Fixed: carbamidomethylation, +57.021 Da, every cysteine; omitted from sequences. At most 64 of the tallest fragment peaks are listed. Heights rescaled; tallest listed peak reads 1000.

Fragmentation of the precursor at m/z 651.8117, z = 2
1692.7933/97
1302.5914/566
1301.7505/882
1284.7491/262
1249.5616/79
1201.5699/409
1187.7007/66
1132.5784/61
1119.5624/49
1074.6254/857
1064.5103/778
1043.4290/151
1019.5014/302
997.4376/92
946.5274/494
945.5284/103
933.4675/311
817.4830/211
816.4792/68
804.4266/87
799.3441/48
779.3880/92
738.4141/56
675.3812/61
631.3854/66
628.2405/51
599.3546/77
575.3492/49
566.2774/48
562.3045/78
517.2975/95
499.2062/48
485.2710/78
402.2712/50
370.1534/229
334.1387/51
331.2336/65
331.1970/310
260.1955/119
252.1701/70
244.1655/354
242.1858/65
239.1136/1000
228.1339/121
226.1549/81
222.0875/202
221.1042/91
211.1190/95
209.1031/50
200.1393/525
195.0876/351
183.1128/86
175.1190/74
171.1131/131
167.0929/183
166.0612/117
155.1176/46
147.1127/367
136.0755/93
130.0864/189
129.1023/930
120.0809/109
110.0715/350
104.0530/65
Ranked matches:
- THMEELCAAIK - near certain, 99%
PTMs: only the fixed ones; Mass error: -1.5 ppm; Intensity explained: 42%; Backbone bonds with an ion: 10 of 10; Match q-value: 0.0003; Precursor neutral mass: 1301.609 Da
Fragment assignments: 104.0530: immonium M; 110.0715: immonium H; 129.1023: y_1-H2O; 130.0864: y_1-NH3; 147.1127: y_1; 211.1190: a_2; 221.1042: b_2-H2O; 239.1136: b_2; 242.1858: y_2-H2O; 260.1955: y_2; 331.2336: y_3; 370.1534: b_3; 402.2712: y_4; 562.3045: y_5; 628.2405: b_5; 675.3812: y_6; 804.4266: y_7; 933.4675: y_8; 1043.4290: b_9; 1064.5103: y_9; 1201.5699: y_10

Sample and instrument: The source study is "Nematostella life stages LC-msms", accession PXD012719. Taxon: Nematostella vectensis. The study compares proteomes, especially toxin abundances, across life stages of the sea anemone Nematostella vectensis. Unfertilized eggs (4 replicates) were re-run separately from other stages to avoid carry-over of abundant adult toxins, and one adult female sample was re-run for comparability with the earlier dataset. Digest: trypsin. MS/MS acquired on Q Exactive. Where isotope peaks gave a fragment's charge, it was converted to its singly charged m/z.